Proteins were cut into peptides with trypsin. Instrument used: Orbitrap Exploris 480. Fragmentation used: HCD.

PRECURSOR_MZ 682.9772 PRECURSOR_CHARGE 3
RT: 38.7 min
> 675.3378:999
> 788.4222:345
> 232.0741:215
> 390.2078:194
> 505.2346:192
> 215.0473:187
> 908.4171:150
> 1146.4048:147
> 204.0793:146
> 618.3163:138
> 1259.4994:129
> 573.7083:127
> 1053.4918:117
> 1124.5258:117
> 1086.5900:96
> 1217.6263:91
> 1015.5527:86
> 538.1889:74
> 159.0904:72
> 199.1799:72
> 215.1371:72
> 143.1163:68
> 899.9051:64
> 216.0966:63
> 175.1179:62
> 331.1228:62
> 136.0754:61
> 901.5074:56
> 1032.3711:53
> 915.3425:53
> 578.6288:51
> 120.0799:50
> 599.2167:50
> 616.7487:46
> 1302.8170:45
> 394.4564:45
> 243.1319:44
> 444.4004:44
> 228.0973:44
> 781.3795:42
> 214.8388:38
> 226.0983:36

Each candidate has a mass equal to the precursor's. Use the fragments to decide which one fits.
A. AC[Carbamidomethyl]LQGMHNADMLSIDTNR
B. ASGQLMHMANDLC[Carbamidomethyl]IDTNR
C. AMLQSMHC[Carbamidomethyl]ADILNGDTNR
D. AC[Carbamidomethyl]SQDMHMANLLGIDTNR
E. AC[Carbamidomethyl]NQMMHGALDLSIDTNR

Option D. Tally of matched b and y ions: 6 for A, 5 for B, 3 for C, 16 for D and 6 for E.

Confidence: firm
Labelled peaks: 175.1179 -> y1 | 390.2078 -> y3 | 505.2346 -> y4 | 618.3163 -> y5 | 675.3378 -> y6 | 788.4222 -> y7 | 901.5074 -> y8 | 1015.5527 -> y9 | 1086.5900 -> y10 | 1217.6263 -> y11 | 908.4171 -> y16++ | 232.0741 -> b2 | 1032.3711 -> b9 | 1146.4048 -> b10 | 573.7083 -> b10++ | 1259.4994 -> b11 | 899.9051 -> y16-NH3++ | 204.0793 -> a2 | 216.0966 -> int(SQ) | 331.1228 -> int(SQD)